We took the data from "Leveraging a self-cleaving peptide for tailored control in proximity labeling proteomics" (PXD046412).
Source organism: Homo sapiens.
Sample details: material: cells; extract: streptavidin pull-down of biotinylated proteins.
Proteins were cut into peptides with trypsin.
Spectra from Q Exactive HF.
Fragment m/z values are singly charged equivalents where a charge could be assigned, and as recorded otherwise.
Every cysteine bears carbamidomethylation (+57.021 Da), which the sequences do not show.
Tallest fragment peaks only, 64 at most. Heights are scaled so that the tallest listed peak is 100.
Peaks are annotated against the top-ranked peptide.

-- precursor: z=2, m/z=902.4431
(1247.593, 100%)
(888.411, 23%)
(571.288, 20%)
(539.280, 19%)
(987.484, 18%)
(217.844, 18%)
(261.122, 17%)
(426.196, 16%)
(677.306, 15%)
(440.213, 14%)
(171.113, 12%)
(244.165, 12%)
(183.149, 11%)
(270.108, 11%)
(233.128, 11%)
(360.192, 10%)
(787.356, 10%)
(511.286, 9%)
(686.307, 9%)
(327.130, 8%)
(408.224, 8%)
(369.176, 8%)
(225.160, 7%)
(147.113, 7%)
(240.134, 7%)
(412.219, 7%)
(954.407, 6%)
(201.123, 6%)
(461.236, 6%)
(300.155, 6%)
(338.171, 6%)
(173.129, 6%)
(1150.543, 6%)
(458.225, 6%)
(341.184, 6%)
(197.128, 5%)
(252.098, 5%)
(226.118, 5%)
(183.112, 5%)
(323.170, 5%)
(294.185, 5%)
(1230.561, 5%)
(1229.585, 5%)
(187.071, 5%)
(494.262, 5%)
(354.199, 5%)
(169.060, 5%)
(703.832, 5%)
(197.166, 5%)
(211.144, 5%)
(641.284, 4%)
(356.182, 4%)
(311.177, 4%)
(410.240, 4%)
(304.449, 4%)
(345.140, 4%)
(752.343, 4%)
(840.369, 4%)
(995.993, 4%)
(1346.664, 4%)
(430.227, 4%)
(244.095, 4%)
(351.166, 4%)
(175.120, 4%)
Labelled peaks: 147.113 y1 | 169.060 int. EG-H2O | 171.113 b2 | 173.129 int. TV-CO | 183.112 int. TV-H2O | 187.071 int. EG | 197.128 int. VP | 201.123 int. TV | 233.128 int. PY-CO | 261.122 int. PY | 300.155 b3 | 360.192 int. VPY | 408.224 y3 | 430.227 a5 | 440.213 b5-H2O | 458.225 b5 | 461.236 int. TVPY | 539.280 b6-H2O | 571.288 y4 | 787.356 y6 | 888.411 y7 | 987.484 y8 | 1150.543 y9 | 1229.585 y10-H2O | 1230.561 y10-NH3 | 1247.593 y10 | 1346.664 y11
Assignment: GIEGTVPYVTTDYNFK (99%)
Modified residues: none
Precursor mass error: -0.6 ppm
Explained intensity: 58%
Bonds covered: 11 of 15
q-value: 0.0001
Residues whose order the peaks leave open: G1-I2, G4-T5, T11-D12, N14-F15